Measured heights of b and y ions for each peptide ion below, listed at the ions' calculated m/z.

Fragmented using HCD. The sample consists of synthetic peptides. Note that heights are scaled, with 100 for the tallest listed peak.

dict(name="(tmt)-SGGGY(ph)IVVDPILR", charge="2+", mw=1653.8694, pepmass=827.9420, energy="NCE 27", mzs=[175.1190, 288.2030, 317.2022, 374.2237, 431.2452, 498.3398, 613.3668, 731.2963, 844.3804, 943.4488, 1042.5172, 1157.5441, 1480.7650], intensities=[6, 2, 3, 2, 1, 100, 5, 1, 2, 2, 5, 41, 1], ann=["y1", "y2", "b1", "b2", "b3", "y4", "y5", "b5", "b6", "b7", "b8", "b9", "b12"])

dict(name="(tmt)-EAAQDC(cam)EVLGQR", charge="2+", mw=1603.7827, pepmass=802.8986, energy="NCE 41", mzs=[175.1190, 303.1775, 359.2128, 360.1990, 430.2499, 473.2831, 501.2870, 572.3515, 629.3456, 701.3940, 744.3726, 861.4247, 904.4032, 976.4517, 1033.4458, 1104.5103, 1132.5142, 1175.5474, 1245.5983, 1246.5845, 1302.6198, 1430.6783], intensities=[77, 10, 100, 27, 67, 34, 66, 40, 39, 10, 75, 83, 21, 13, 58, 15, 15, 13, 3, 25, 1, 8], ann=["y1", "y2", "b1", "y3", "b2", "y4", "b3", "y5", "b4", "y6", "b5", "y7", "b6", "y8", "b7", "y9", "b8", "y10", "b9", "y11", "b10", "b11"])

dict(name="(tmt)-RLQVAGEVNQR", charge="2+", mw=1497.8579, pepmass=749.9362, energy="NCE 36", mzs=[175.1190, 303.1775, 386.2713, 417.2205, 492.2954, 516.2889, 541.8296, 598.8511, 627.4139, 662.8804, 773.3900, 854.5410, 872.4584, 983.5836, 1000.5170, 1082.6520, 1113.6011, 1196.6949, 1324.7534], intensities=[100, 19, 41, 8, 39, 42, 7, 29, 11, 41, 12, 9, 13, 54, 17, 21, 63, 27, 42], ann=["y1", "y2", "b1", "y3", "b7 2+", "y4", "b8 2+", "b9 2+", "b3", "b10 2+", "y7", "b6", "y8", "b7", "y9", "b8", "y10", "b9", "b10"])

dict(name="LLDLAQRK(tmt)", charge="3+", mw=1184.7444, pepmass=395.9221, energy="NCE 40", mzs=[227.1754, 266.6920, 330.7213, 342.2024, 366.2399, 376.2757, 405.7452, 422.7820, 480.2954, 536.8375, 654.3821, 660.4354, 731.4725, 844.5566], intensities=[11, 5, 7, 15, 25, 92, 3, 100, 65, 28, 2, 3, 5, 2], ann=["b2", "y2 2+", "y3 2+", "b3", "y4 2+", "y1", "b7 2+", "y5 2+", "y6 2+", "y7 2+", "b6", "y3", "y4", "y5"])

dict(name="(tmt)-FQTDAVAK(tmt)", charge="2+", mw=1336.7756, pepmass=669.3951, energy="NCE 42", mzs=[376.2757, 377.2386, 447.3128, 505.2972, 546.3813, 606.3448, 617.4184, 721.3718, 732.4453, 792.4089, 833.4930, 891.4774, 961.5516, 962.5145], intensities=[80, 83, 89, 52, 27, 13, 59, 100, 14, 49, 17, 27, 9, 15], ann=["y1", "b1", "y2", "b2", "y3", "b3", "y4", "b4", "y5", "b5", "y6", "b6", "y7", "b7"])

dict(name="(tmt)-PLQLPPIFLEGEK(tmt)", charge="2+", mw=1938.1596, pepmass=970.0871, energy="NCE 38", mzs=[327.2230, 376.2757, 440.3070, 505.3183, 562.3398, 568.3656, 629.8658, 681.4497, 691.3824, 778.5024, 804.4664, 951.5349, 988.6393, 1064.6189, 1135.7076, 1161.6716, 1258.7245, 1371.8085], intensities=[1, 18, 24, 4, 23, 100, 10, 47, 9, 2, 6, 7, 2, 2, 1, 7, 34, 4], ann=["b1", "y1", "b2", "y2", "y3", "b3", "y9 2+", "b4", "y4", "b5", "y5", "y6", "b7", "y7", "b8", "y8", "y9", "y10"])